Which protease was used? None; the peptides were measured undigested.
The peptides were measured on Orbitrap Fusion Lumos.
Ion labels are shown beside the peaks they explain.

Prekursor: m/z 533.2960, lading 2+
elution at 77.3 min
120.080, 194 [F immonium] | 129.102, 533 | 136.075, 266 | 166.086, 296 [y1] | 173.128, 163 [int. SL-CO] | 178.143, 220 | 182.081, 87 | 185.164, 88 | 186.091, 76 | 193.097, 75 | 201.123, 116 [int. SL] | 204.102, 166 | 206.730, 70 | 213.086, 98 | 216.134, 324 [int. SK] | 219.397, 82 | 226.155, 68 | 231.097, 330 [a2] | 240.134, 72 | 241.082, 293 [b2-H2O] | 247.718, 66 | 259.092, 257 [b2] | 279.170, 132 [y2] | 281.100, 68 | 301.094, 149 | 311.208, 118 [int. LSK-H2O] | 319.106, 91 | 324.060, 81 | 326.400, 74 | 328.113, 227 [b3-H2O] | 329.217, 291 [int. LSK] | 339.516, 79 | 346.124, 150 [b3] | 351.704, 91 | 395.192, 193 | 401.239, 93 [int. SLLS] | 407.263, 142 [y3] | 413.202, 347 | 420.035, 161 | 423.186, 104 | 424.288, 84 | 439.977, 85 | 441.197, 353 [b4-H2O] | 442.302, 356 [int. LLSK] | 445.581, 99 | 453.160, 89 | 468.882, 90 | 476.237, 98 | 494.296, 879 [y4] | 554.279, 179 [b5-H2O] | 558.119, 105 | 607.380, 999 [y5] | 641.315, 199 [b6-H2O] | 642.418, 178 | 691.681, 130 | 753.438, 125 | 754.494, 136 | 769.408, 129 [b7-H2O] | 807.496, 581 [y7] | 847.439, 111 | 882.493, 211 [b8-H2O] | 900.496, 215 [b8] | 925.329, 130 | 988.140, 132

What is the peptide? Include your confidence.
1) EESLLSKLF - 99%

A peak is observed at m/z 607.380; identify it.
mz=607.380; ion=y5; description=the last 5 residues (LSKLF), charge 1+

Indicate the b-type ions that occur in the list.
b2, b3 and b8.

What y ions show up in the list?
y1, y2, y3, y4, y5 and y7.